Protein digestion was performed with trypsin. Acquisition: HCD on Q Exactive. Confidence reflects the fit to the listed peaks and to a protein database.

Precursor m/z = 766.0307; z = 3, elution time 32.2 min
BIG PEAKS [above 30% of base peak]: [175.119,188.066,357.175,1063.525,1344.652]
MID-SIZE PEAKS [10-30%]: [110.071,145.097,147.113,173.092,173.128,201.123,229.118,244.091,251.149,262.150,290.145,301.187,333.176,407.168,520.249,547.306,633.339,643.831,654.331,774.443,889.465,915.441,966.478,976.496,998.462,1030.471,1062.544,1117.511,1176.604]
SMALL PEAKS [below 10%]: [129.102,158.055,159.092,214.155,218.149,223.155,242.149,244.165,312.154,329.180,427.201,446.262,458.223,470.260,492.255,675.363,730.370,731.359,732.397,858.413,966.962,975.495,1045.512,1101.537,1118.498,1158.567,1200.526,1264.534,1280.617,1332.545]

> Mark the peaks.
110.071 Imm-H | 145.097 a2+ | 173.092 b2+ | 175.119 y1+ | 290.145 y2+ | 407.168 int. PGDH | 427.201 y3+ | 458.223 y9++ | 520.249 int. PGDHI | 654.331 y6+ | 858.413 y8+ | 915.441 y9+ | 998.462 y19++ | 1030.471 y10+ | 1117.511 y11+ | 1264.534 y12+

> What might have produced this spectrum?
{"TAQPGDHILVM[+15.9949]SN[+0.9840]GGFGGIHDR": "fairly confident"}

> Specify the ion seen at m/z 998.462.
The ion observed at m/z 998.462 is y19++. It represents the last 19 residues (PGDHILVMSNGGFGGIHDR), charge 2+.

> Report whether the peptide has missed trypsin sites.
The peptide contains none.